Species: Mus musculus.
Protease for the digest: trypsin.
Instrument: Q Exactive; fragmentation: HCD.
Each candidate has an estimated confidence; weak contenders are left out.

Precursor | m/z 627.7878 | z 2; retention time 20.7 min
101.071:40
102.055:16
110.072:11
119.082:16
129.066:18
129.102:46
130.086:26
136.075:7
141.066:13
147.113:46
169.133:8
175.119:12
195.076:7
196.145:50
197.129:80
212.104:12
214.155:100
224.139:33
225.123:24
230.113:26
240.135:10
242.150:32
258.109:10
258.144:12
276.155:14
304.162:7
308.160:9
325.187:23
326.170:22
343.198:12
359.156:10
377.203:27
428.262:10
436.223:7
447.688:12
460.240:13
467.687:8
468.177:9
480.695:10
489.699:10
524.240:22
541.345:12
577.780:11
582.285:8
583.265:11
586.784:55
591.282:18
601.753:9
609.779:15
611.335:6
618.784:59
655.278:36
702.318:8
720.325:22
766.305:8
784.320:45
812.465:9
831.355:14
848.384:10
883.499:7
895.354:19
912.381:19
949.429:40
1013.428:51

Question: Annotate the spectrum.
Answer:
101.071  a(1)
102.055  imm(E)
129.102  y(1)-H2O
130.086  y(1)-NH3
147.113  y(1)
212.104  int TQ-H2O
214.155  a(2)
224.139  b(2)-H2O
225.123  b(2)-NH3
230.113  int TQ
242.150  b(2)
258.109  int QE
258.144  y(2)-H2O
276.155  y(2)
325.187  b(3)-H2O
326.170  b(3)-NH3
343.198  b(3)
359.156  int TQE
377.203  y(3)
447.688  y(7)-H2O^2
460.240  y(4)-CH4SO
524.240  y(4)
582.285  b(5)-H2O
591.282  y(5)-CH4SO
618.784  prec-H2O^2
655.278  y(5)
720.325  y(6)-CH4SO
766.305  y(6)-H2O
784.320  y(6)
848.384  y(7)-CH4SO
895.354  y(7)-NH3
912.381  y(7)
949.429  y(8)-CH4SO
1013.428  y(8)

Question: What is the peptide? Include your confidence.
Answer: QLTQEMM[Oxidation]TEK (98%)

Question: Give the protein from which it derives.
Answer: Kinectin 1 (Ktn1, F8VQC7), residues 360 to 369.

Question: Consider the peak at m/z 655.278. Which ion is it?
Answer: m/z 655.278: y(5), the last 5 residues (MMTEK), charge 1+.

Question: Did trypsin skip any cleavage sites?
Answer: It has none.